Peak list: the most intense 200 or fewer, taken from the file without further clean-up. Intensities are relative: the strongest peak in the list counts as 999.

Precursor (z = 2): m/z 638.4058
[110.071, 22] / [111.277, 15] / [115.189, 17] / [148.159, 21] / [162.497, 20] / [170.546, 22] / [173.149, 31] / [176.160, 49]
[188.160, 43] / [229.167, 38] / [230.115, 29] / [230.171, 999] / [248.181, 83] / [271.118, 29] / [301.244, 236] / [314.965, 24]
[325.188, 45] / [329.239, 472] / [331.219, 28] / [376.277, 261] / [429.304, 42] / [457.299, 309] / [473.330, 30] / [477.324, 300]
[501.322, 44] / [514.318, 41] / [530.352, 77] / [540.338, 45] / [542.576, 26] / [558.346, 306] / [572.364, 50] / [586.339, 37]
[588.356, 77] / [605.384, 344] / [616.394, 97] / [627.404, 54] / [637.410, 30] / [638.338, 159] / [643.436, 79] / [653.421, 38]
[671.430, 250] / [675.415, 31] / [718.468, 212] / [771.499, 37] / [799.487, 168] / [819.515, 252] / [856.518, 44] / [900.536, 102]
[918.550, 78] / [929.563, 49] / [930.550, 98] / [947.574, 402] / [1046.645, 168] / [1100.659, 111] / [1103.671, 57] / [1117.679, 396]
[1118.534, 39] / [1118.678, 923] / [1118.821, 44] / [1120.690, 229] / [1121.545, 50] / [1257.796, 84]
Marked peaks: 230.115 internal QT, 230.171 cleaved tag, 301.244 a1, 329.239 b1, 376.277 y1, 429.304 a2, 457.299 b2, 477.324 y2, 530.352 a3, 540.338 b3-H2O, 558.346 b3, 588.356 y3-NH3, 605.384 y3, 643.436 a4, 653.421 b4-H2O, 671.430 b4, 718.468 y4, 771.499 a5, 799.487 b5, 819.515 y5, 900.536 b6, 929.563 y6-H2O, 930.550 y6-NH3, 947.574 y6
Matches:
#1 (+229.16)-VQTIQTK(+229.16) (confidence 99%)
Modifications: a TMT 6/10/11-plex tag on the N-terminus and a TMT 6/10/11-plex tag on K7 | Molecular formula: C51[13C]8H104N12[15N]2O16 | Calculated monoisotopic mass: 1274.7964 Da | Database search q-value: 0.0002 | Neutral mass: 1274.797 Da

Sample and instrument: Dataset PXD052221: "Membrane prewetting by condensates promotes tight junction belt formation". Biological source: Canis lupus familiaris. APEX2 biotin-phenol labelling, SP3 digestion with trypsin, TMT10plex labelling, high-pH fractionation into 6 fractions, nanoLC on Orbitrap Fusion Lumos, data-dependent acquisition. Sample conditions: strain: MDCK-II. The protease used was trypsin. Spectra from Orbitrap Fusion Lumos.